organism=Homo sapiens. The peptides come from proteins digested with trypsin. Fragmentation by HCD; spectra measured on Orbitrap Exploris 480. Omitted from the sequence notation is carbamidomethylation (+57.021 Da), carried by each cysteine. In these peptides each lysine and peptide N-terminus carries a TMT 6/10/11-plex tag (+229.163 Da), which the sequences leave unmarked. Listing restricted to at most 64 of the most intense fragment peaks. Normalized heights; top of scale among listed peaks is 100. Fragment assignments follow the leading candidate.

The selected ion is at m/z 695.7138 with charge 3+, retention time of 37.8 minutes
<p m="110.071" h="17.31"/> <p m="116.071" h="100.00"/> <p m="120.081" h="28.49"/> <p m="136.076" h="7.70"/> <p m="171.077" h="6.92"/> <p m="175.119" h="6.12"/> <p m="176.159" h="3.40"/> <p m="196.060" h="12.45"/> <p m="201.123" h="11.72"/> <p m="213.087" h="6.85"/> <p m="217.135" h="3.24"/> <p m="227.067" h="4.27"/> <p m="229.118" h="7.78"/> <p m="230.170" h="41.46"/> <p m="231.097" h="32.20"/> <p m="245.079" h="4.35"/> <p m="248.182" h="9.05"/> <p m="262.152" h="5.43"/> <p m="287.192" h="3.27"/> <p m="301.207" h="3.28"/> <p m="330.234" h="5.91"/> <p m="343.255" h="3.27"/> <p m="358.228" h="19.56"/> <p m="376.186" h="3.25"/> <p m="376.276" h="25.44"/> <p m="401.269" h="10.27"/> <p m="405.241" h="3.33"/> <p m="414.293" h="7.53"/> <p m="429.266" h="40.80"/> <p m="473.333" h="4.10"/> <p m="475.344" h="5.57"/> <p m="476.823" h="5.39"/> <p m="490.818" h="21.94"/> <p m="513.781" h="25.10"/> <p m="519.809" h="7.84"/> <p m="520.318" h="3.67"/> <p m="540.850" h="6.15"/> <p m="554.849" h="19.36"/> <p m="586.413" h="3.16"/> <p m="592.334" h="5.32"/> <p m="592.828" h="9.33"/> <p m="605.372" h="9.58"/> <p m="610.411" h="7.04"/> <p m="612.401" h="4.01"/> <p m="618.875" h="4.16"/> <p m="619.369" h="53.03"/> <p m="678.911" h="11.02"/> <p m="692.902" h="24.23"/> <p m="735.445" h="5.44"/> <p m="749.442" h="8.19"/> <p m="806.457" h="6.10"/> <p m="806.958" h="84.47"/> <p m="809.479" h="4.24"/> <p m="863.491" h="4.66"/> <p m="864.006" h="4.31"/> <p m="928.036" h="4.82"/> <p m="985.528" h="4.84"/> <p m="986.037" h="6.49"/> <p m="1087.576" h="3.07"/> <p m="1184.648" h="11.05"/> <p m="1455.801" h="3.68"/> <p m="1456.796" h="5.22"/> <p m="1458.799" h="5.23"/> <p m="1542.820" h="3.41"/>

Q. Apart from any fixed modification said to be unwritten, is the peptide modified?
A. No, there is none to report.

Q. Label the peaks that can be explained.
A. 116.071: y1 +P | 231.097: y2 +D | 287.192: b1 +G | 358.228: b2 +A | 429.266: b3 +A | 490.818: b6²⁺ +PPK | 554.849: b7²⁺ +Q | 619.369: b8²⁺ +E | 692.902: b9²⁺ +F | 749.442: b10²⁺ +L | 806.958: b11²⁺ +D | 985.528: b14²⁺ +IED | 213.087: y2-H2O | 330.234: a2 | 401.269: a3 | 201.123: internal-LD-CO | 227.067: internal-ED-H2O | 229.118: internal-LD | 245.079: internal-ED | 376.186: internal-FLD | 120.081: immonium F | 230.170: whole tag | 986.037: b14²⁺ 13C

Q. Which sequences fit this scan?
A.
1) GAAPPKQEFLDIEDP, 0.99

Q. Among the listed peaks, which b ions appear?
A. b1, b2, b3, b6, b7, b8, b9, b10, b11 and b14.

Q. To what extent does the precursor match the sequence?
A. Calculated m/z: 695.7138; error: 0.0 ppm.

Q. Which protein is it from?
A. Metalloproteinase inhibitor 2 (TIMP2, P16035), residues 206 to 220.

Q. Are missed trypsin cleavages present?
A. 1 (after K6).